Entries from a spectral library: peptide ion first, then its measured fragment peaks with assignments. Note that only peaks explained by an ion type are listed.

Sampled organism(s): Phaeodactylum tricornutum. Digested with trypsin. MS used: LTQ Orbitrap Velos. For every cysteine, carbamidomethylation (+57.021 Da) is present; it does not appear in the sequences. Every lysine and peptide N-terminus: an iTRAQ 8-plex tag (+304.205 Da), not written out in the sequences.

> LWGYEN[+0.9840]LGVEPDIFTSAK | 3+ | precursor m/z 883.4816
1. 102.0550(8) imm. E
2. 129.1020(17) int GV-CO
3. 136.0760(27) imm. Y
4. 157.0980(12) int GV
5. 185.0920(12) int PD-CO
6. 201.1240(14) int N[+0.9840]L-CO
7. 213.0870(80) int PD
8. 229.1180(10) int N[+0.9840]L
9. 305.2090(30) intact tag
10. 418.2930(65) b1
11. 451.3150(77) y1
12. 522.3520(48) y2
13. 591.8330(14) y8²⁺
14. 604.3710(26) b2
15. 609.3850(51) y3
16. 661.3960(20) b3
17. 710.4330(72) y4
18. 824.4540(24) b4
19. 839.4900(9) y5-H2O
20. 857.4980(78) y5
21. 953.5100(19) b5
22. 970.5840(20) y6
23. 1068.5260(72) b6
24. 1085.5930(10) y7
25. 1181.5959(19) b7
26. 1182.6630(75) y8
27. 1238.6331(100) b8
28. 1311.7010(9) y9
29. 1337.7040(43) b9
30. 1466.7340(61) b10
P(correct): 99%

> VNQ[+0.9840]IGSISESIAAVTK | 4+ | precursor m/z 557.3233
1. 102.0550(10) imm. E
2. 173.1280(4) int SI-CO
3. 201.1230(7) int SI
4. 217.0820(7) int SE
5. 244.0930(11) int NQ[+0.9840]
6. 276.6840(15) y2²⁺
7. 305.2090(14) intact tag
8. 404.2780(27) b1
9. 417.1970(4) int SISE
10. 451.3150(69) y1
11. 518.3210(25) b2
12. 552.3620(100) y2
13. 619.3690(5) a3
14. 647.3630(98) b3
15. 651.4310(32) y3
16. 722.4670(32) y4
17. 760.4490(14) b4
18. 793.5040(35) y5
19. 817.4730(9) b5
20. 886.4880(13) b6-H2O
21. 904.4980(11) b6
22. 906.5910(4) y6
23. 1017.5810(9) b7
P(correct): 99%